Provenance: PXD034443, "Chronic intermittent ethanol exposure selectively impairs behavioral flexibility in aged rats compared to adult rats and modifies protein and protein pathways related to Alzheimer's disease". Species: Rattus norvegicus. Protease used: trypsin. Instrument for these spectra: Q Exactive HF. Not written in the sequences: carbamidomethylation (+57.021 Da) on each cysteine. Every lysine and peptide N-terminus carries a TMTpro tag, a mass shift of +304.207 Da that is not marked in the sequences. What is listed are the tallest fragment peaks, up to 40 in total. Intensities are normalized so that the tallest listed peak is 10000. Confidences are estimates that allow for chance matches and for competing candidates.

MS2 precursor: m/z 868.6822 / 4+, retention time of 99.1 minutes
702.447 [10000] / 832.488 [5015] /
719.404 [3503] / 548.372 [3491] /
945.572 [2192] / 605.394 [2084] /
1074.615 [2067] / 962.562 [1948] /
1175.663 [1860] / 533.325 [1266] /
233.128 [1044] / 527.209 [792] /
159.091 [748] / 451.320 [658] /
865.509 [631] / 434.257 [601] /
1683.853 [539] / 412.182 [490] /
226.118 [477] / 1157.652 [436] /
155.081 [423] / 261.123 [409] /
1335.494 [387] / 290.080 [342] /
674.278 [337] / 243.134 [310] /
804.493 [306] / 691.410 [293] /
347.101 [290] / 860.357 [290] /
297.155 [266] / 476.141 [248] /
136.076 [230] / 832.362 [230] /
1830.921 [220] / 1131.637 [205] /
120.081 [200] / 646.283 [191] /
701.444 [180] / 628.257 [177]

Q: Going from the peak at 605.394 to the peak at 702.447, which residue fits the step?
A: The peaks are 97.053 apart, matching proline (P) with residue mass 97.053.

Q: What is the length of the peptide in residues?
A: Residue count: 24.

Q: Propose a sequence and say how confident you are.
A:
- EVWLLETPQADDFWCEGEPYPGPK: very strong, 99%

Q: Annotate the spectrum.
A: [(451.32, "y1"), (548.37, "y2"), (605.39, "y3"), (702.45, "y4"), (865.51, "y5"), (962.56, "y6"), (434.26, "b1"), (533.33, "b2"), (719.40, "b3"), (832.49, "b4"), (945.57, "b5"), (1074.62, "b6"), (1175.66, "b7"), (1157.65, "b7-H2O"), (1683.85, "b12-H2O"), (1830.92, "b13-H2O"), (691.41, "a3"), (804.49, "a4"), (155.08, "int. PG"), (226.12, "int. PQ"), (233.13, "int. PY-CO"), (243.13, "int. LE"), (261.12, "int. PY"), (290.08, "int. CE"), (297.16, "int. PQA"), (347.10, "int. CEG"), (412.18, "int. PQAD"), (476.14, "int. CEGE"), (527.21, "int. PQADD"), (674.28, "int. PQADDF"), (120.08, "immonium F"), (136.08, "immonium Y"), (159.09, "immonium W")]

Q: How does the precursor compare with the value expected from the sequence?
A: We calculate m/z 868.6820, so the error is +0.2 ppm.

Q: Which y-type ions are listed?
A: y1, y2, y3, y4, y5 and y6.

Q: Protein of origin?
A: RCG60860 (Ado, A6JKV8), residues 230 to 253.

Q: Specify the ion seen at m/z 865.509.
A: At m/z 865.509 the ion is y5, which denotes the last 5 residues (YPGPK), charge 1+.